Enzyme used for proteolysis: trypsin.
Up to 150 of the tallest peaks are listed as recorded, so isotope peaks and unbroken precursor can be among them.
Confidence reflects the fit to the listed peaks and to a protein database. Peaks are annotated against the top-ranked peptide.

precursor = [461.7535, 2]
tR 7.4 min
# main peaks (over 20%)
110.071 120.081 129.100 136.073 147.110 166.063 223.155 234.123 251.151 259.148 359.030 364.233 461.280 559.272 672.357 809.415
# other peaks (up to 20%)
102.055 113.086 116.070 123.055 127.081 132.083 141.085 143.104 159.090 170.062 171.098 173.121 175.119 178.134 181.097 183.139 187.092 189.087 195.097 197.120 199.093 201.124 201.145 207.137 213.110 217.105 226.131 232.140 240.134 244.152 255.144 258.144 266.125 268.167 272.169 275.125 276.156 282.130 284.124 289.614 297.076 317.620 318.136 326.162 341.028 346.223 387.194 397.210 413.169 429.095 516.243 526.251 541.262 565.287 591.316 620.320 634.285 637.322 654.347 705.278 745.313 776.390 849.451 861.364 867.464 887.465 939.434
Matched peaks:
147.11  y1
276.16  y2
559.27  y5
672.36  y6
809.42  y7
251.15  b2
364.23  b3
776.39  b7
258.14  y2-18
387.19  y3-18
541.26  y5-18
654.35  y6-18
346.22  b3-18
223.16  a2
268.17  int LPG
284.12  int PGE
397.21  int LPGE
413.17  int PGEE
102.06  Imm-E
110.07  Imm-H
Assignment: LHLPGEEK
Reliability: confident
Chemical formula: C41H67N11O13; Intensity explained: 48%; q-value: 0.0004; Precursor neutral mass: 921.492 Da